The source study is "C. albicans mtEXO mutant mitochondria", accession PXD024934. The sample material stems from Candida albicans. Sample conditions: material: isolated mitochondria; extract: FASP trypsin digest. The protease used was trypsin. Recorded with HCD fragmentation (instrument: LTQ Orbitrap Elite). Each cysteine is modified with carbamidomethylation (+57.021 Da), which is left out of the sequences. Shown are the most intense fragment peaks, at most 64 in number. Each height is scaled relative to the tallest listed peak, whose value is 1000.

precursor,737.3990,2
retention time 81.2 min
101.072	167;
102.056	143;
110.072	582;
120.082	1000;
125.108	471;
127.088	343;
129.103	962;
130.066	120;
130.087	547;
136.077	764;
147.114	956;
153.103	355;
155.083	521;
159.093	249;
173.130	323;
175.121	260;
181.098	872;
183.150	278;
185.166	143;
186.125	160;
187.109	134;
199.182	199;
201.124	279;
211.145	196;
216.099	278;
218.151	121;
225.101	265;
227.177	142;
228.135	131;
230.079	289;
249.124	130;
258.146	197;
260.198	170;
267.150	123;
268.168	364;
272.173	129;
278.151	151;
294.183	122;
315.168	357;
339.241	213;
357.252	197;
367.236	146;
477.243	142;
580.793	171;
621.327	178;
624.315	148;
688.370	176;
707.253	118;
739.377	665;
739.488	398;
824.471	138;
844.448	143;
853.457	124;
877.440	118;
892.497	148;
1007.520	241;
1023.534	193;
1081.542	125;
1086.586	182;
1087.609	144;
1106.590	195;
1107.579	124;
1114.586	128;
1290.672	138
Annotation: 147.114 (y1 +K), 621.327 (y5), 892.497 (y8 +SAI), 1023.534 (y9 +M), 580.793 (y10^2+ +H), 624.315 (y11^2+ +S), 227.177 (b2 +IL), 853.457 (b8), 129.103 (y1-H2O), 130.087 (y1-NH3), 258.146 (y2-H2O), 199.182 (a2), 102.056 (imm. E), 110.072 (imm. H)
Possible peptides:
1) ILSHMSAIMTLEK, 0.99
Elemental formula: C64H112N16O19S2; Precursor error: +7.0 ppm; Share of listed intensity explained: 27%; Protein match: oxaloacetate tautomerase (CAALFM_C114320CA, A0A1D8PFV6); Location: 168-180; Taxon: Candida albicans; Precursor neutral mass: 1472.783 Da; Stretches of unproven order: S6-I8, M9-E12
Likely also present: GPLVVYAQDNGIVK [z=2] - 155.083 (b2), 268.168 (b3), 367.236 (b4), 1007.520 (y9), 1106.590 (y10)